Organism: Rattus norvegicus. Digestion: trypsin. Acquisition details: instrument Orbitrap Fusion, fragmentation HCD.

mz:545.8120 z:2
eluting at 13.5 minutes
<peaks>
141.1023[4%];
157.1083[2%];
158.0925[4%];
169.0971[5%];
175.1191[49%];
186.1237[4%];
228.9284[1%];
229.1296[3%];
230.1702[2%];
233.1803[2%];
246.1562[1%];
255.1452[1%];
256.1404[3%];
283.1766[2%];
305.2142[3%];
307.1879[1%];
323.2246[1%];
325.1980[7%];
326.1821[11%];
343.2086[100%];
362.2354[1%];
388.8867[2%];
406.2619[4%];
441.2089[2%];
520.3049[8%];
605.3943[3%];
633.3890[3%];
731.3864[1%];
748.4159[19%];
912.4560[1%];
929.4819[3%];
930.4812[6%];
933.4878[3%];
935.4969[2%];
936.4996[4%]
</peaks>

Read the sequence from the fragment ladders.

Since the precursor at m/z 545.8120 has charge 2+, its neutral mass is 1089.609 Da.

Here is the y series, read from the C-terminus and starting from water plus a proton (19.018):
y1 175.1191: +156.1013 = R
y2 246.1562: +71.0371 = A
y3 343.2086: +97.0524 = P
Going from the last y ion to the whole peptide (MH+): 747.41 = a gap (residues unknown)

b series (read from the N-terminus; start 1.007, a proton):
b1 406.2619: +405.2546 = T with the terminal +304.21
b2 520.3049: +114.0430 = N
b3 633.3890: +113.0841 = L/I
b4 748.4159: +115.0269 = D
Between the last b ion and the whole peptide (MH+ - H2O): 324.19 = a gap (residues unknown)

Spectrum assigned to [+304.2071]-TNIDPAR (calc. 1089.610 Da). Telling L from I takes more than these masses.

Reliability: fairly high, 95%
Fragment annotation:
141.1023 internal PA-CO
157.1083 y1-H2O
158.0925 y1-NH3
169.0971 internal PA
175.1191 y1
229.1296 y2-NH3
246.1562 y2
305.2142 whole tag
325.1980 y3-H2O
326.1821 y3-NH3
343.2086 y3
406.2619 b1
441.2089 y4-NH3
520.3049 b2
605.3943 a3
633.3890 b3
731.3864 b4-NH3
748.4159 b4